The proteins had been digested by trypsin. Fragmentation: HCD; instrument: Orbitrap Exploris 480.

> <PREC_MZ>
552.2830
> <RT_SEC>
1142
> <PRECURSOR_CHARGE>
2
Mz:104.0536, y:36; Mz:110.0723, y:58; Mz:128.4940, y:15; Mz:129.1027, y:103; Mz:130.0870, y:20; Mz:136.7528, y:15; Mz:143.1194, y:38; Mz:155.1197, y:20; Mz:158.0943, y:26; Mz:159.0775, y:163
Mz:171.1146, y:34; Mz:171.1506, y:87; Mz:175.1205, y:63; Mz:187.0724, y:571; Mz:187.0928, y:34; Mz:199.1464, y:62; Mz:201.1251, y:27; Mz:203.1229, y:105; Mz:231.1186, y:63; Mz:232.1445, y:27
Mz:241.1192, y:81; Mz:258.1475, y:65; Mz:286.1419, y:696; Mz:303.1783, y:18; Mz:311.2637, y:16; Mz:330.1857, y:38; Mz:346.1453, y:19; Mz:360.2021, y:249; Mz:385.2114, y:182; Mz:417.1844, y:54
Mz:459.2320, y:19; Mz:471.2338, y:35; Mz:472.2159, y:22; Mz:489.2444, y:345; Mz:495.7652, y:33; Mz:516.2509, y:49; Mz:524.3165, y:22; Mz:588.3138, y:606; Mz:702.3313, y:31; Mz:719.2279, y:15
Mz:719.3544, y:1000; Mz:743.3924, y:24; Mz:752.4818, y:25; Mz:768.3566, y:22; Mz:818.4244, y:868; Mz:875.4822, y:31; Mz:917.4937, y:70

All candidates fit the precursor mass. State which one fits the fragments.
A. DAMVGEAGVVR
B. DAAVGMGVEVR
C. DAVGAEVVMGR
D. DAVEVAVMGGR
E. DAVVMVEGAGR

E, namely DAVVMVEGAGR. Matched b and y ion counts: 4 for A, 3 for B, 6 for C, 6 for D and 13 for E.

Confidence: 0.99
Identified fragments:
y1 +R	175.1205
y2 +G	232.1445
y3 +A	303.1783
y4 +G	360.2021
y5 +E	489.2444
y6 +V	588.3138
y7 +M	719.3544
y8 +V	818.4244
y9 +V	917.4937
b2 +DA	187.0724
b3 +V	286.1419
b4 +V	385.2114
b5 +M	516.2509
y1-NH3	158.0943
y5-H2O	471.2338
y5-NH3	472.2159
y7-NH3	702.3313
a2	159.0775
a3	258.1475
AV-CO internal	143.1194
AV internal	171.1146
VV-CO internal	171.1506
VV internal	199.1464
VM-CO internal	203.1229
VM internal	231.1186
VVM internal	330.1857
MVEG internal	417.1844
VMVE internal	459.2320
imm M	104.0536